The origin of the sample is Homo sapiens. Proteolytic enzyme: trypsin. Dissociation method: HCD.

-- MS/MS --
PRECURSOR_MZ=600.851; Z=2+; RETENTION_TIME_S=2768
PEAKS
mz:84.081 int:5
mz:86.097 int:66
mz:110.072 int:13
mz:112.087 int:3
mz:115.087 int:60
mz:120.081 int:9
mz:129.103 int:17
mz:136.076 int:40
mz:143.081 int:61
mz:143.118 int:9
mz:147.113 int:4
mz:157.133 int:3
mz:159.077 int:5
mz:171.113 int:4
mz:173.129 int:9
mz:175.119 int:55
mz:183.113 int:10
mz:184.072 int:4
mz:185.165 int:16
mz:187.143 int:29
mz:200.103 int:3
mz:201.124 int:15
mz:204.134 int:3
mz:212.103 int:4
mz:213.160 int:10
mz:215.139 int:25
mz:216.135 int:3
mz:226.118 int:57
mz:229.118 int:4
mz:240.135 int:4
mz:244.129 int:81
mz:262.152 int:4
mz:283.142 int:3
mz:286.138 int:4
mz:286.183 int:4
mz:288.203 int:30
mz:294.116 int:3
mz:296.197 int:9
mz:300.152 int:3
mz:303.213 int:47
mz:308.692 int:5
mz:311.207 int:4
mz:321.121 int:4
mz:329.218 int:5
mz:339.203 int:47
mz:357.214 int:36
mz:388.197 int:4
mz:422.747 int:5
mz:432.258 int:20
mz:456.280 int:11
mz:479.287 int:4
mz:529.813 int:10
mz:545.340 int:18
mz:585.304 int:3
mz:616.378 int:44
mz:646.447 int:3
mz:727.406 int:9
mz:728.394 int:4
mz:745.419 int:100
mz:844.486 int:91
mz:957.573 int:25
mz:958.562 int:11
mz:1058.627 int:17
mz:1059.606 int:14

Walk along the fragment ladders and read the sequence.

Precursor m/z 600.851 at 2+ works out to 1199.687 Da neutral mass.

Reading the y ions from the C-terminus, with water plus a proton (19.018) as the start:
y1 175.119: +156.101 = R
y2 303.213: +128.094 = K
y3 432.258: +129.045 = E
y4 545.340: +113.082 = L/I
y5 616.378: +71.038 = A
y6 745.419: +129.041 = E
y7 844.486: +99.067 = V
y8 957.573: +113.087 = L/I
y9 1058.627: +101.054 = T
Final y -> MH+: 142.07 = perhaps A + A

b-ion series, N-terminus onward, starting at 1.007 (a proton):
b 143.081: +142.074 = perhaps A + A
b 244.129: +101.048 = T
b 357.214: +113.085 = L/I
b 456.280: +99.066 = V

Partial sequence: [gap 142.074]TLVEALEKR. Leu and Ile weigh the same, so both are written L.

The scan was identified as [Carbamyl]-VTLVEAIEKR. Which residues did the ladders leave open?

142.074 Da is [Carbamyl]-V, whose residues add up to 142.074.
Calculated mass 1199.687 Da; observed 1199.687 Da.

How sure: very strong
Ion assignments:
y6: 745.419
y7: 844.486
b2: 244.129
imm L/I: 86.097
b1: 143.081
a1: 115.087
b2-18: 226.118
y1: 175.119
b3-18: 339.203
y2: 303.213
y5: 616.378
b3: 357.214
int. TL-28: 187.143
y8: 957.573
int. TL: 215.139
y3: 432.258
y4: 545.340
y9: 1058.627
int. LV-28: 185.165
int. VE-28: 201.124
b4: 456.280
y9^2+: 529.813
int. LV: 213.160
y6-18: 727.406
y7^2+: 422.747
a3: 329.218
imm K-17: 84.081
y5^2+: 308.692
int. VE: 229.118
y6-17: 728.394
y8^2+: 479.287
imm R-17: 112.087
a2: 216.135